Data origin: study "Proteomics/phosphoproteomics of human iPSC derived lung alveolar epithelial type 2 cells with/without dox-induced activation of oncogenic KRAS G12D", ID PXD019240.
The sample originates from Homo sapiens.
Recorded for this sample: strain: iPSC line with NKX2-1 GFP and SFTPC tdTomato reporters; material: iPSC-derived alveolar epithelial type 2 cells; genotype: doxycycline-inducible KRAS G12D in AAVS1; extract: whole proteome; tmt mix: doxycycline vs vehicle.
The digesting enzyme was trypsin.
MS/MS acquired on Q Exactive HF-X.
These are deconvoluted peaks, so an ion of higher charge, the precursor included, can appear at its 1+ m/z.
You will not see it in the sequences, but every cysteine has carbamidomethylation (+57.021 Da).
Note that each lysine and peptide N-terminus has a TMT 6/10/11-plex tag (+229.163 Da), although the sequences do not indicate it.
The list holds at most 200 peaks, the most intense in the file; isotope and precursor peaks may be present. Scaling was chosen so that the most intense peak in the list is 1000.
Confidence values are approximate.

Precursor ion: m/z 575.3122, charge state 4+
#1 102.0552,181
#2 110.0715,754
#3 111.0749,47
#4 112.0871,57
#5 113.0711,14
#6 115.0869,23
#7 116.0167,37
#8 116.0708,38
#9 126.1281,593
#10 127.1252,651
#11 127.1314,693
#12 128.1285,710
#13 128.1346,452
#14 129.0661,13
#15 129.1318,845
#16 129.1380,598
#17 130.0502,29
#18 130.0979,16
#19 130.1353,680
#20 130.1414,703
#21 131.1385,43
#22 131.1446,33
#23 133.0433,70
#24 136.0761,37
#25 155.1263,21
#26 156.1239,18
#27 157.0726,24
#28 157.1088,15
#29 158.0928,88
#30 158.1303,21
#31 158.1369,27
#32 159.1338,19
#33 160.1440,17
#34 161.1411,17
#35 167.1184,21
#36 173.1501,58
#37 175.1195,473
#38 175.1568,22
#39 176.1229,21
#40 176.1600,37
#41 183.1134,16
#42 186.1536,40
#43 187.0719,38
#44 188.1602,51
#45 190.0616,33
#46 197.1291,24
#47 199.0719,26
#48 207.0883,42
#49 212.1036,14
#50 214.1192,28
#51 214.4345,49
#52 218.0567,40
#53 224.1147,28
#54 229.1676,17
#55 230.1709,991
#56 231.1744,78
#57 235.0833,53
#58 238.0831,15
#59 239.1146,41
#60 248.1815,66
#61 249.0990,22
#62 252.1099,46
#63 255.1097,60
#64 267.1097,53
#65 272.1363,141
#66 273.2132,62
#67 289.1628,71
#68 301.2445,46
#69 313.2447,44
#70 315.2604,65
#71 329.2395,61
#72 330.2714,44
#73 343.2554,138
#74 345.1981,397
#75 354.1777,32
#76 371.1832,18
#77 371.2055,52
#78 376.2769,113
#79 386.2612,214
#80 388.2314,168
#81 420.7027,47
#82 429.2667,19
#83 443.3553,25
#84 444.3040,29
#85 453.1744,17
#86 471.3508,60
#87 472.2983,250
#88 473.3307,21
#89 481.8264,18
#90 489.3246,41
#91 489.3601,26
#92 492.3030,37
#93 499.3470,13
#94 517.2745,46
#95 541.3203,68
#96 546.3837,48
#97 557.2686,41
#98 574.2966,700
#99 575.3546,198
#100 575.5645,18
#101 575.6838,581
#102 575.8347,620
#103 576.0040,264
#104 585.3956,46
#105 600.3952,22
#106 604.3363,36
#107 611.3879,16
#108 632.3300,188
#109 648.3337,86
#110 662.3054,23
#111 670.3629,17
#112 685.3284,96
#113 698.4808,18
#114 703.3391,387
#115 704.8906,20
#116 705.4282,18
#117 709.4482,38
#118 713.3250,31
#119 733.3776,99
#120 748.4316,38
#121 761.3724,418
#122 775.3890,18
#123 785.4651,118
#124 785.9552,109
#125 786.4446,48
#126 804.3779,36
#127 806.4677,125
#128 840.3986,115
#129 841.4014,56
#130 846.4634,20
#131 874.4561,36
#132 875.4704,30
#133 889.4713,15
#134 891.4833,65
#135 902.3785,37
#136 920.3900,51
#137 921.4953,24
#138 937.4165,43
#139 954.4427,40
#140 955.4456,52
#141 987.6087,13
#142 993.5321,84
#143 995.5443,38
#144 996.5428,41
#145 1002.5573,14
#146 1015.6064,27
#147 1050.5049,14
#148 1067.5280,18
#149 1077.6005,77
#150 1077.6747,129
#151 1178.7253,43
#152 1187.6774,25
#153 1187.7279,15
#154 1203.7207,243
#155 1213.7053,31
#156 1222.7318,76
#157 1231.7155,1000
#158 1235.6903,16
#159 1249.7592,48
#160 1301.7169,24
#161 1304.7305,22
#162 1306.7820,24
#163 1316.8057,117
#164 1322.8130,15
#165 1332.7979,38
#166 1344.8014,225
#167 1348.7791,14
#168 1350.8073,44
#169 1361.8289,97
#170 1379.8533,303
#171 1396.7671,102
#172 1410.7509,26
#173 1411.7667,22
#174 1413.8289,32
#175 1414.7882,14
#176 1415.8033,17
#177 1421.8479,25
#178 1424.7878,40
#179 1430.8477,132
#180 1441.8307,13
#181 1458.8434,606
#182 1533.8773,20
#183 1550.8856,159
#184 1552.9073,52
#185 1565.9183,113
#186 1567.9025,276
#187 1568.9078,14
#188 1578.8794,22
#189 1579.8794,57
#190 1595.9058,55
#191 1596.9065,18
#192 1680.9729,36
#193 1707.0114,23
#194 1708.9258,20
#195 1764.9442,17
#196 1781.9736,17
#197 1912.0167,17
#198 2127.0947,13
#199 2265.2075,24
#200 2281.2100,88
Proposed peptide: IECEIKINHEGEVNR (very strong)
Mods: only the fixed ones
Formula: C92[13C]8H166N26[15N]2O31S
Calculated monoisotopic mass: 2297.2204 Da
Mass error: -0.3 ppm
Share of listed intensity explained: 66%
Bond coverage: 13 of 14
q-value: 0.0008
From protein: Histone-binding protein RBBP7 (RBBP7, Q16576)
Protein positions: 114-128
Measured neutral mass: 2297.220 Da
Order not shown by the fragments: E10-G11
Marked peaks:
102.0552 → immonium E
110.0715 → immonium H
111.0749 → immonium H 13C
112.0871 → immonium R-NH3
126.1281 → tag reporter
127.1252 → tag reporter
127.1314 → tag reporter
128.1285 → tag reporter
128.1346 → tag reporter
129.1318 → tag reporter
129.1380 → tag reporter
130.1353 → tag reporter
130.1414 → tag reporter
131.1385 → tag reporter
131.1446 → tag reporter
133.0433 → immonium C(cam)
157.1088 → y1-H2O
158.0928 → y1-NH3
175.1195 → y1
176.1229 → y1 13C
187.0719 → EG internal
214.1192 → VN internal
224.1147 → NH-CO internal
230.1709 → whole tag
231.1744 → whole tag 13C
239.1146 → HE-CO internal
249.0990 → HE-H2O internal
252.1099 → NH internal
267.1097 → HE internal
272.1363 → y2-NH3
289.1628 → y2
315.2604 → a1
343.2554 → b1
371.2055 → y3-NH3
388.2314 → y3
420.7027 → y7^2+
443.3553 → IK-CO internal
444.3040 → a2
453.1744 → HEGE internal
471.3508 → IK internal
472.2983 → b2
517.2745 → y4
557.2686 → y5-NH3
585.3956 → KIN internal
600.3952 → EIK internal
604.3363 → a3
632.3300 → b3
685.3284 → y6-H2O
698.4808 → IKIN internal
703.3391 → y6
733.3776 → a4
761.3724 → b4
840.3986 → y7
841.4014 → y7 13C
846.4634 → a5
874.4561 → b5
891.4833 → b11^2+
937.4165 → y8-NH3
954.4427 → y8
996.5428 → b13-H2O^2+
1050.5049 → y9-NH3
1067.5280 → y9
1203.7207 → a6
1213.7053 → b6-H2O
1231.7155 → b6
1316.8057 → a7
1344.8014 → b7
1424.7878 → y10
1430.8477 → a8
1458.8434 → b8
1567.9025 → a9
1568.9078 → a9 13C
1578.8794 → b9-NH3
1595.9058 → b9
1596.9065 → b9 13C
1764.9442 → b11-NH3
1781.9736 → b11